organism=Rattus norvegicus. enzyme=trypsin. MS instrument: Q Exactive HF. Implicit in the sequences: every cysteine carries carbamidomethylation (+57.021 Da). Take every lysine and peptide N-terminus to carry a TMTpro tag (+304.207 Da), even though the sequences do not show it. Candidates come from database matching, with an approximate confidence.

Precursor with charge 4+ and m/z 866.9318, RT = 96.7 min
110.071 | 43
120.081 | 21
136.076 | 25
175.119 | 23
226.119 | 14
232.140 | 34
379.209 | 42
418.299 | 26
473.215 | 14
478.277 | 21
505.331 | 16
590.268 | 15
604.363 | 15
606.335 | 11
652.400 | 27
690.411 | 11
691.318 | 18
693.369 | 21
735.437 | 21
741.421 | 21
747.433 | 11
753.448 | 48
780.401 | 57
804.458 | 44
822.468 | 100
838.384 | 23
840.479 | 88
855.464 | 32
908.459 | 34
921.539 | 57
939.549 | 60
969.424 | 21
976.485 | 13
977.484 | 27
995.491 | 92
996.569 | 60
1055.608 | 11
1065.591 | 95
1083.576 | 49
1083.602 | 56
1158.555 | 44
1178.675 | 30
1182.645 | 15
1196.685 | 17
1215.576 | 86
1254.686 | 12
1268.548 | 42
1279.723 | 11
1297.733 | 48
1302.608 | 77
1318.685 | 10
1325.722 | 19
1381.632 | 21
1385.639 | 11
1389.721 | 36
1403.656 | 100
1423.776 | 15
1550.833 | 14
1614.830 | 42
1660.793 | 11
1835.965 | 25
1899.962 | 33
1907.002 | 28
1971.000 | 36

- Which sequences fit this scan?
  1. LLEM[Oxidation]NLM[Oxidation]HAPQVADAILGNQMFTHYDR [0.99]

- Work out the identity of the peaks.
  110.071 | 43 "H immonium"
120.081 | 21 "F immonium"
136.076 | 25 "Y immonium"
175.119 | 23 "y1"
226.119 | 14 "none"
232.140 | 34 "none"
379.209 | 42 "none"
418.299 | 26 "b1"
473.215 | 14 "none"
478.277 | 21 "none"
505.331 | 16 "none"
590.268 | 15 "y4"
604.363 | 15 "none"
606.335 | 11 "none"
652.400 | 27 "none"
690.411 | 11 "none"
691.318 | 18 "y5"
693.369 | 21 "none"
735.437 | 21 "none"
741.421 | 21 "none"
747.433 | 11 "none"
753.448 | 48 "none"
780.401 | 57 "none"
804.458 | 44 "none"
822.468 | 100 "none"
838.384 | 23 "y6"
840.479 | 88 "none"
855.464 | 32 "none"
908.459 | 34 "none"
921.539 | 57 "none"
939.549 | 60 "none"
969.424 | 21 "y7"
976.485 | 13 "none"
977.484 | 27 "b15-NH3^2"
995.491 | 92 "none"
996.569 | 60 "none"
1055.608 | 11 "none"
1065.591 | 95 "none"
1083.576 | 49 "none"
1083.602 | 56 "none"
1158.555 | 44 "none"
1178.675 | 30 "none"
1182.645 | 15 "none"
1196.685 | 17 "none"
1215.576 | 86 "none"
1254.686 | 12 "b8-CH4SO"
1268.548 | 42 "y10"
1279.723 | 11 "none"
1297.733 | 48 "none"
1302.608 | 77 "none"
1318.685 | 10 "b8"
1325.722 | 19 "b9-CH4SO"
1381.632 | 21 "y11"
1385.639 | 11 "none"
1389.721 | 36 "b9"
1403.656 | 100 "none"
1423.776 | 15 "none"
1550.833 | 14 "b11-CH4SO"
1614.830 | 42 "b11"
1660.793 | 11 "none"
1835.965 | 25 "b14-CH4SO"
1899.962 | 33 "b14"
1907.002 | 28 "b15-CH4SO"
1971.000 | 36 "b15"

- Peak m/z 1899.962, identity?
  The ion at m/z 1899.962 is b14, corresponding to the first 14 residues (LLEMNLMHAPQVAD), charge 1+.

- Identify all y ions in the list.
  y1, y4, y5, y6, y7, y10 and y11.

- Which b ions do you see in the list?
  b1, b8, b9, b11, b14 and b15.

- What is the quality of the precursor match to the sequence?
  Calculated m/z: 866.9326; error: -0.9 ppm.